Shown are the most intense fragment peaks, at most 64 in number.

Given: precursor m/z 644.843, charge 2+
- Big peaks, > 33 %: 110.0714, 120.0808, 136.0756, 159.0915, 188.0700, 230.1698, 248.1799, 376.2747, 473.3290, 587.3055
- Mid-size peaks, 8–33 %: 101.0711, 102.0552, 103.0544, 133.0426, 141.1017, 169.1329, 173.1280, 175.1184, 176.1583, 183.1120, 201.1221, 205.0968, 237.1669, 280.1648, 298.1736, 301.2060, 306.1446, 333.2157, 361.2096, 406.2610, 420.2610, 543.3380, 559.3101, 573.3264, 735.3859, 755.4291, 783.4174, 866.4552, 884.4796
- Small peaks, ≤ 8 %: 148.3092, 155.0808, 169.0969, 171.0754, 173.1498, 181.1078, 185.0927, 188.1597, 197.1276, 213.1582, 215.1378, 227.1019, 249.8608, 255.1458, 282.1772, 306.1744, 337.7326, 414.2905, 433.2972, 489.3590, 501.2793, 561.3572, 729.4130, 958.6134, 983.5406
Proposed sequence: (tmt)-MPEPVTVTW (secure, 99%)
Mods: a TMT 6/10/11-plex tag on the N-terminus
Monoisotopic mass: 1287.6736 Da
Observed mass: 1287.671 Da
Specificity: one end was not made by the enzyme
Stretches of unproven order: P2-E3, P4-T6
Annotated peaks: 205.0968: y1+; 306.1446: y2+; 361.2096: b1+; 587.3055: b3+; 884.4796: b6+; 983.5406: b7+; 866.4552: b6-H2O+; 333.2157: a1+; 559.3101: a3+; 280.1648: int PVT-H2O; 298.1736: int PVT; 102.0552: imm E; 159.0915: imm W; 230.1698: intact tag

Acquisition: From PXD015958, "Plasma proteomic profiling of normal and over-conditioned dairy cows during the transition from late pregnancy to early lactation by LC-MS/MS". Sample origin: Bos taurus. Sample conditions: strain: Holstein; material: blood plasma. The protease here was trypsin. MS/MS acquired on Q Exactive Plus.